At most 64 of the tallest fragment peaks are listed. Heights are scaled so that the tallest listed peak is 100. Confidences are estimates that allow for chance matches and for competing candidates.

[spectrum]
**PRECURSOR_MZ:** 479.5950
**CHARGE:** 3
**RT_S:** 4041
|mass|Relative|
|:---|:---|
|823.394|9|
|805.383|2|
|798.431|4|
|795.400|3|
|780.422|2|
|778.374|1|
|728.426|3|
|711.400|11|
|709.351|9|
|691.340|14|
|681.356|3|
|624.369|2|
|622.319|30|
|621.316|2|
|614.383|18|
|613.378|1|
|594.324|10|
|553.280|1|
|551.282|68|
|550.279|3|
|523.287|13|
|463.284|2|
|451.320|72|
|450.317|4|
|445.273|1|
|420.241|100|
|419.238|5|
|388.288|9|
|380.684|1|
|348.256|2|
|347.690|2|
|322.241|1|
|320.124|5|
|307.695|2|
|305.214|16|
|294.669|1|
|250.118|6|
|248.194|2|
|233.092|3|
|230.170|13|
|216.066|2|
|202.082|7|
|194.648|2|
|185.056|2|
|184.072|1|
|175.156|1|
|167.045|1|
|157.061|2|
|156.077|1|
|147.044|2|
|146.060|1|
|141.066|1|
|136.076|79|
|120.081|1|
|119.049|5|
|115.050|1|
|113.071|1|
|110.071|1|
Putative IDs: {"(tmtpro)-DMASNYK(tmtpro)": "99%"}
Elemental formula: C50[13C]14H103N11[15N]4O19S
Theoretical neutral mass: 1435.7626 Da
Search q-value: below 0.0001
Measured neutral mass: 1435.763 Da
Fragment matches: 136.076 Y immonium, 184.072 int(SN-H2O), 202.082 int(SN), 305.214 cleaved tag, 307.695 y2++, 420.241 b1, 451.320 y1, 523.287 a2, 551.282 b2, 594.324 a3, 614.383 y2, 622.319 b3, 681.356 a4, 691.340 b4-H2O, 709.351 b4, 711.400 y3-NH3, 728.426 y3, 795.400 a5, 798.431 y4-NH3, 805.383 b5-H2O, 823.394 b5

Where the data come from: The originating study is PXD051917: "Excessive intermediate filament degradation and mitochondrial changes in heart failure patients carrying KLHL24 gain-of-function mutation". The biological material was derived from Homo sapiens. Cardiomyocytes were lysed in SDS, reduced, alkylated, digested with trypsin, labelled with TMTpro, pooled and split into 20 high-pH fractions. FFPE heart tissue was digested label-free. Both were run on nanoLC C18 with Orbitrap Exploris 480 DDA. Proteolysis was carried out with trypsin. The instrument was Orbitrap Exploris 480, and the fragmentation method was HCD.